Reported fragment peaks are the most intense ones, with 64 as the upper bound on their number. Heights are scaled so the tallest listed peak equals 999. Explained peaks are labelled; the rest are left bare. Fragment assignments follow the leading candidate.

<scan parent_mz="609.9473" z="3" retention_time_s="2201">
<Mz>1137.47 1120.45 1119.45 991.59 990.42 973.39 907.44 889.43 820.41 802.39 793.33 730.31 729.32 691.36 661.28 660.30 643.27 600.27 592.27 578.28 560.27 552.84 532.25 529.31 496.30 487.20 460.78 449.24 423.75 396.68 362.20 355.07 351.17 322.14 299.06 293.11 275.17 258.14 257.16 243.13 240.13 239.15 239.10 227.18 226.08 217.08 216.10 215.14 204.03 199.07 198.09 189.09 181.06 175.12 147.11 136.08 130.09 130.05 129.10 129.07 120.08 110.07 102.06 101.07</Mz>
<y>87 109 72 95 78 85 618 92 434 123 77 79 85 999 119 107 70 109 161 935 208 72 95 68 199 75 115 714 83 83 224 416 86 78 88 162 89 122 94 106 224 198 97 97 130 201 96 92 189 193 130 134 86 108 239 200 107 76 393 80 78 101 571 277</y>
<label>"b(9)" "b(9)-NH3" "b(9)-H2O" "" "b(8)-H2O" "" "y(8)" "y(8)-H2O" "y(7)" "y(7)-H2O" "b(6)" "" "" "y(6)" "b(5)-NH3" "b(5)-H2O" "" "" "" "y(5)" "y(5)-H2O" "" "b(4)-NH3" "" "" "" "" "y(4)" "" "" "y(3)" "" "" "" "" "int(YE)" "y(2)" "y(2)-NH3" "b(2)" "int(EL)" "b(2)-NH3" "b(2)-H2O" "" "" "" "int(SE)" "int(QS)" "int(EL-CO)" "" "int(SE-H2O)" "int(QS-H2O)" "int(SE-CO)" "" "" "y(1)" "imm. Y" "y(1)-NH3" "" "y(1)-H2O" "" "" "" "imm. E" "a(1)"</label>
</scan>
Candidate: QKYEES(+27.99)QSELESSQK
Certainty: fairly high, 90%
Chemical formula: C75H118N20O33
Calculated mass: 1826.8170 Da
Matched intensity: 74%
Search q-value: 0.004
Order not shown by the fragments: Q1-K2, Y3-S6

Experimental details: organism=Homo sapiens. Experimental condition: run type: pooled QC; method: Q Exactive HF-X, label-free data-dependent acquisition, unfractionated. Enzyme: trypsin. Fragmentation method: HCD.